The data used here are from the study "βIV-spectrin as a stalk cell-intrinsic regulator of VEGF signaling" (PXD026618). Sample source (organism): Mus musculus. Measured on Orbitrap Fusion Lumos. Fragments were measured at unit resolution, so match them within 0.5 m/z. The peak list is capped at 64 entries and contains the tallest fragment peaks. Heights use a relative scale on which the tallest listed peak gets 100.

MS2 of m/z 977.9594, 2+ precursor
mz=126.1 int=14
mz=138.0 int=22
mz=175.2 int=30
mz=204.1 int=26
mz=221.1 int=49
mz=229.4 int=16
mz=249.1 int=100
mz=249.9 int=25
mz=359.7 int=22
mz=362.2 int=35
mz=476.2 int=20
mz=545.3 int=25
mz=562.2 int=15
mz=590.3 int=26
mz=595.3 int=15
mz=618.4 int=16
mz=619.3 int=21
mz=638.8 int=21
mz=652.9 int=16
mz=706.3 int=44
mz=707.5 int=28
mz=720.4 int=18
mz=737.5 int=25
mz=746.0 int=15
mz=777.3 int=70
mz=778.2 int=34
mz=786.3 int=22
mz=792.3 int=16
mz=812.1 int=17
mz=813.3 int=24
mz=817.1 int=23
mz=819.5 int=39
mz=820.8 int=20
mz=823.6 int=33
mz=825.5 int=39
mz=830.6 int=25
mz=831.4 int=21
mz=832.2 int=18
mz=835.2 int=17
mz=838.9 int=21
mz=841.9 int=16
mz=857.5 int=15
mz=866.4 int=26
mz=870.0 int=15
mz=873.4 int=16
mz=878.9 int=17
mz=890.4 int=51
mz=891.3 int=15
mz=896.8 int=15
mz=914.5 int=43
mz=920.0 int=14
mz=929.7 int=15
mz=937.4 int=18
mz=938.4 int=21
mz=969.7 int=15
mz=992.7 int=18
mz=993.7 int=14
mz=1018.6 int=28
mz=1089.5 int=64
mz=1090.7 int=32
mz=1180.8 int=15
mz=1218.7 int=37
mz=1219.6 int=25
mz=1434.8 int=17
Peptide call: (-17.03)-QHLNNM(+15.99)EAQLASQSTQR
Certainty: 99%
Other candidates: none
Formula: C78H127N27O30S
Theoretical neutral mass: 1953.8963 Da
Precursor mass error: +4.1 ppm
Protein match: Nucleoprotein TPR (Tpr, F6ZDS4)
Protein's organism: Mus musculus
Precursor neutral mass: 1953.904 Da
Order taken from the database: Q1-H2, Q13-Q16
Explained peaks:
175.2 y1
619.3 y5
706.3 y6
777.3 y7
890.4 y8
1018.6 y9
1089.5 y10
545.3 y10²⁺
1218.7 y11
249.1 b2
362.2 b3
476.2 b4
590.3 b5
866.4 b7
937.4 b8
873.4 y8-NH3
720.4 b6-NH3
221.1 a2
562.2 a5
778.2 y7+i
891.3 y8+i
1090.7 y10+i
1219.6 y11+i